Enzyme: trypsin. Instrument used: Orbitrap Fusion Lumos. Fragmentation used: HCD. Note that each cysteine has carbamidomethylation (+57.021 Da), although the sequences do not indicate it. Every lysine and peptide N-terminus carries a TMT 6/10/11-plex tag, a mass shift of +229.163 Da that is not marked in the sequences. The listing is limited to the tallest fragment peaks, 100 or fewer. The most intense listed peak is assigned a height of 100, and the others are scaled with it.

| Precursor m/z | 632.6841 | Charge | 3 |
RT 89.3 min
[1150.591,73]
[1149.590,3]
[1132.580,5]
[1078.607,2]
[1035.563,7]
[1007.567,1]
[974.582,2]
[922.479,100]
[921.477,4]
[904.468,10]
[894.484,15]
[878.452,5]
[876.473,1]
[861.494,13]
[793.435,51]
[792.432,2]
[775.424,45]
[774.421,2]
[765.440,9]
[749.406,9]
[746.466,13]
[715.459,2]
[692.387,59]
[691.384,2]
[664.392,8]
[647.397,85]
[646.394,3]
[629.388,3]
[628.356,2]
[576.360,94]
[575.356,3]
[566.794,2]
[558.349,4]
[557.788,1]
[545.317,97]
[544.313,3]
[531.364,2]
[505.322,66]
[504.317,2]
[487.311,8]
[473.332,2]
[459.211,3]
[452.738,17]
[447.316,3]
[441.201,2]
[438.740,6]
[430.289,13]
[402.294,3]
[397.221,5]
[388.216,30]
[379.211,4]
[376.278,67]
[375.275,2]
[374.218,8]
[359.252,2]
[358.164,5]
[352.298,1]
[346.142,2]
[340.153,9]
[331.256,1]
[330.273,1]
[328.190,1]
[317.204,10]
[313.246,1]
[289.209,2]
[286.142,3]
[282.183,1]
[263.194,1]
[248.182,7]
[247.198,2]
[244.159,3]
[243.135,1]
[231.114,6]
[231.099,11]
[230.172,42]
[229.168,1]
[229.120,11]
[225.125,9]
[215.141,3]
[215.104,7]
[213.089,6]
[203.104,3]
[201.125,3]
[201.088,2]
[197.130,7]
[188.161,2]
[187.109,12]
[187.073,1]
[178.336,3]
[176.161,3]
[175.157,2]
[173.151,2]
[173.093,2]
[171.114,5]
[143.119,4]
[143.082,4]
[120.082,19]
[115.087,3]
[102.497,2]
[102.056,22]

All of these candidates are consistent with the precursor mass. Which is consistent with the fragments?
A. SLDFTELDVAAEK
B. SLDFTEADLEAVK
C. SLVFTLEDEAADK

A, namely SLDFTELDVAAEK. Tally of matched b and y ions: 15 for A, 8 for B and 3 for C.

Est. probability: 0.99
Fragment assignments: 102.056 is E immonium, 115.087 is int(AA-CO), 120.082 is F immonium, 143.082 is int(AA), 143.119 is int(VA-CO), 171.114 is int(VA), 173.093 is int(AE-CO), 187.109 is int(DV-CO), 201.088 is int(AE), 201.125 is int(LD-CO), 203.104 is int(TE-CO), 213.089 is int(TE-H2O), 215.104 is int(DV), 215.141 is int(EL-CO), 225.125 is int(EL-H2O), 229.120 is int(LD), 230.172 is whole tag, 231.099 is int(TE), 243.135 is int(EL), 244.159 is y2-H2O++, 286.142 is int(DVA), 289.209 is a1+, 317.204 is b1+, 328.190 is int(LDV), 340.153 is int(ELD-H2O), 358.164 is int(ELD), 359.252 is y1-NH3+, 376.278 is y1+, 402.294 is a2+, 430.289 is b2+, 459.211 is int(TELD), 487.311 is y2-H2O+, 505.322 is y2+, 545.317 is b3+, 558.349 is y3-H2O+, 576.360 is y3+, 629.388 is y4-H2O+, 647.397 is y4+, 664.392 is a4+, 692.387 is b4+, 746.466 is y5+, 765.440 is a5+, 775.424 is b5-H2O+, 793.435 is b5+, 861.494 is y6+, 894.484 is a6+, 904.468 is b6-H2O+, 922.479 is b6+, 974.582 is y7+, 1007.567 is a7+, 1035.563 is b7+, 1132.580 is b8-H2O+, 1150.591 is b8+